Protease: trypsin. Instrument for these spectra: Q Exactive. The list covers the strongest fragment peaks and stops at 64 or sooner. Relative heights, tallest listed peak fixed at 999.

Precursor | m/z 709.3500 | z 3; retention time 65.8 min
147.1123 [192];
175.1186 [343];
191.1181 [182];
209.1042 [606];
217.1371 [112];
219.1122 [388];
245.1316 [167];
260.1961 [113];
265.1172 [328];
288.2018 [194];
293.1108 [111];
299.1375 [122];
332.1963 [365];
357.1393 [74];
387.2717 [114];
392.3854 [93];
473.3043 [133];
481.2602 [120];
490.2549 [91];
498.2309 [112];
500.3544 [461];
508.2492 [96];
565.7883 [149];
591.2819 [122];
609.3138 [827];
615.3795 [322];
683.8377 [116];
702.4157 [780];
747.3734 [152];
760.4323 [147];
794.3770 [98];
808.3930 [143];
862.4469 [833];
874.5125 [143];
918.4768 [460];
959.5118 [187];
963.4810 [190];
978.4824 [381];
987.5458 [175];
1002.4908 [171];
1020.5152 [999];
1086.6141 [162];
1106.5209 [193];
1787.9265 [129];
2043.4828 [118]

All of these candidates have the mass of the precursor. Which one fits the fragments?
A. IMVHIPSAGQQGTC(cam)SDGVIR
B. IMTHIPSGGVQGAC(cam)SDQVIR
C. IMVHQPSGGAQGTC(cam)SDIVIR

Select C (IMVHQPSGGAQGTC(cam)SDIVIR). Matches among the b and y ions: 5 for A, 4 for B and 14 for C.

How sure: very high
Annotated peaks: 175.1186 y1, 217.1371 a2, 245.1316 b2, 288.2018 y2, 387.2717 y3, 481.2602 b4, 498.2309 int(PSGGAQ), 500.3544 y4, 565.7883 y10-H2O(2+), 609.3138 b5, 615.3795 y5, 702.4157 y6, 862.4469 y7, 963.4810 y8, 978.4824 b10, 1002.4908 y9-H2O, 1020.5152 y9, 1106.5209 b11